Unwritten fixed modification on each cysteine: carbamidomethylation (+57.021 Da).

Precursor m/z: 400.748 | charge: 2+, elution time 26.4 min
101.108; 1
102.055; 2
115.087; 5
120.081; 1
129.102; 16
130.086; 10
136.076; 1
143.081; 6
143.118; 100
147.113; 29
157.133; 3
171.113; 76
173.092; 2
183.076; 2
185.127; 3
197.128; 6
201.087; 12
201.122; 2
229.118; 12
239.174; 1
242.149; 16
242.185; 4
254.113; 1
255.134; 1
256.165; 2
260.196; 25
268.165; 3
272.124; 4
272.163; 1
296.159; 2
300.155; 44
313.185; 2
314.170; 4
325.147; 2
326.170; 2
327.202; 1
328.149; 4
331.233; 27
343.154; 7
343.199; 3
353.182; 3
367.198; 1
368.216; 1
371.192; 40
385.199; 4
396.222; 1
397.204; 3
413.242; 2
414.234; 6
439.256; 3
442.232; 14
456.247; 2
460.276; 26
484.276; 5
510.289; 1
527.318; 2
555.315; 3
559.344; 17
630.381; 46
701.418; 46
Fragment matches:
101.11 K immonium
102.06 E immonium
115.09 internal-AA-CO
129.10 y1-H2O
130.09 y1-NH3
143.08 internal-AA
143.12 a2
147.11 y1
157.13 internal-AL-CO
171.11 b2
173.09 internal-EA-CO
183.08 internal-EA-H2O
185.13 internal-AL
201.09 internal-EA
201.12 internal-VE-CO
229.12 internal-VE
242.15 b3
242.19 y2-H2O
260.20 y2
296.16 internal-EAL-H2O
300.16 internal-AVE
314.17 internal-EAL
331.23 y3
371.19 internal-AAVE
413.24 internal-VEAL
460.28 y4
559.34 y5
630.38 y6
701.42 y7
Ranked matches:
1) VAAVEALK	99%
Theoretical neutral mass: 799.4804 Da; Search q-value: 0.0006; Termini: one end was not made by the enzyme

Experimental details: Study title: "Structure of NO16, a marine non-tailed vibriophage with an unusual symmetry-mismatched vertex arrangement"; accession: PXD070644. Species listed for the study: Vibrio anguillarum and Elsinorevirus NO16. The sample: material: SDS-PAGE gel band (60 kDa) of purified phage preparation; extract: in-gel trypsin digestion. The digesting enzyme was trypsin. Spectra were recorded on Orbitrap Exploris 240 using HCD fragmentation.